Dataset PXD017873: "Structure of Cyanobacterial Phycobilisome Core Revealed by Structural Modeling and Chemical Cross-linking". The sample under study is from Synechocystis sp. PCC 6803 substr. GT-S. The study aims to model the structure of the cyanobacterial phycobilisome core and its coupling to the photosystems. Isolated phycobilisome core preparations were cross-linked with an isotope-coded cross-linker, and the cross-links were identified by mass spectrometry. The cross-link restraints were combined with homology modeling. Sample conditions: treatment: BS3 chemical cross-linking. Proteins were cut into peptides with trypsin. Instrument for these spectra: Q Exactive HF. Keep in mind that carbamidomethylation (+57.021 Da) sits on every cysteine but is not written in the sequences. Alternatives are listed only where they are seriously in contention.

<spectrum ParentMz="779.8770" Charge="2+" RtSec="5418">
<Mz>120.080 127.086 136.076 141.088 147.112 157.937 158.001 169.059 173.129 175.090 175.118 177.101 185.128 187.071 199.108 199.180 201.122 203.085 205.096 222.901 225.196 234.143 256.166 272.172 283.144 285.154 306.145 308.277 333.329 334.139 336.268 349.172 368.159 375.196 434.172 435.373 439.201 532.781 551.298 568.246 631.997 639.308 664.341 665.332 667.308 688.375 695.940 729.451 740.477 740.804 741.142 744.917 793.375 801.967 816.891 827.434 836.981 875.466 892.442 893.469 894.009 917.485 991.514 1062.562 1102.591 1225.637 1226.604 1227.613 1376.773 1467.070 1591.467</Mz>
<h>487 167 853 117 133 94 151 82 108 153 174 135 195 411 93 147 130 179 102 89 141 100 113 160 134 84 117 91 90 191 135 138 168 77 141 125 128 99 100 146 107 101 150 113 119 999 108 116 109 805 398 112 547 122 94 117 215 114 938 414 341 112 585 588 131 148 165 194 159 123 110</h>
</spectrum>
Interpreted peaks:
147.112 y1 +K
234.143 y2 +S
349.172 y3 +D
664.341 y6 +AMI
793.375 y7 +E
892.442 y8 +V
991.514 y9 +V
1062.562 y10 +A
187.071 b2 +Q(deam)G
334.139 b3 +F
568.246 b5 +YA
667.308 b6 +V
169.059 b2-H2O
306.145 a3
368.159 internal-GFY
120.080 imm F
136.076 imm Y
First choice: Q(deam)GFYAVVEAMIDSK
Match probability: 0.98
Modifications: deamidation on Q1; Calculated mass: 1557.7385 Da; Precursor error: +0.6 ppm; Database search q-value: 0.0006; From protein: Phycobiliprotein ApcE (apcE, Q55544); Position in protein: 630-643; Observed mass: 1557.739 Da; Residues whose order the peaks leave open: Q1-G2, A9-I11